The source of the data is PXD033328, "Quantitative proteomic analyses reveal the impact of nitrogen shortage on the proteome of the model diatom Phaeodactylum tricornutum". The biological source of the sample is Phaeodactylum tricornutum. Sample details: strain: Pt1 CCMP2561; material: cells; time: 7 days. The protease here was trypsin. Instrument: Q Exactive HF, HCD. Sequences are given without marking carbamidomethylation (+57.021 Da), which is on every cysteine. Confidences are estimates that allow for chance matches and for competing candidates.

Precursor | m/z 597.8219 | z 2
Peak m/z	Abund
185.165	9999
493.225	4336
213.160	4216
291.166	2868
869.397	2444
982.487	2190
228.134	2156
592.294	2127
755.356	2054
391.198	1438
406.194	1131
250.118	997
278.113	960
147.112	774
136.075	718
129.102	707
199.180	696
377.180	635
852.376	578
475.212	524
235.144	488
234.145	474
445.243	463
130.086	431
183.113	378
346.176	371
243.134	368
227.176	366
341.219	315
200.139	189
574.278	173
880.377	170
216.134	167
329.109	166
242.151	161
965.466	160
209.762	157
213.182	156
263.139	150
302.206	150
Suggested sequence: VIINYVSDGSK
Est. probability: 99%
Molecular formula: C53H87N13O18
Theoretical neutral mass: 1193.6292 Da
Precursor mass error: +0.0 ppm
Share of listed intensity explained: 95%
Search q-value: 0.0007
Protein match: 3-oxoacyl-[acyl-carrier-protein] reductase (PTTT1_LOCUS8594, A0A8J9X0Q6)
Location: 33-43
Protein's organism: Phaeodactylum tricornutum
Precursor neutral mass: 1193.629 Da
Stretches of unproven order: V1-I2
Annotated peaks: {"185.17": "a2", "493.23": "y5", "213.16": "b2", "291.17": "y3", "869.40": "y8", "982.49": "y9", "228.13": "IN internal", "592.29": "y6", "755.36": "y7", "391.20": "INY internal", "406.19": "y4", "250.12": "NY-CO internal", "278.11": "NY internal", "147.11": "y1", "136.08": "imm. Y", "129.10": "y1-H2O", "199.18": "II-CO internal", "377.18": "NYV internal", "852.38": "y8-NH3", "475.21": "y5-H2O", "235.14": "YV-CO internal", "234.15": "y2", "130.09": "y1-NH3", "227.18": "II internal", "341.22": "IIN internal", "200.14": "IN-CO internal", "574.28": "y6-H2O", "216.13": "y2-H2O", "965.47": "y9-NH3", "263.14": "YV internal"}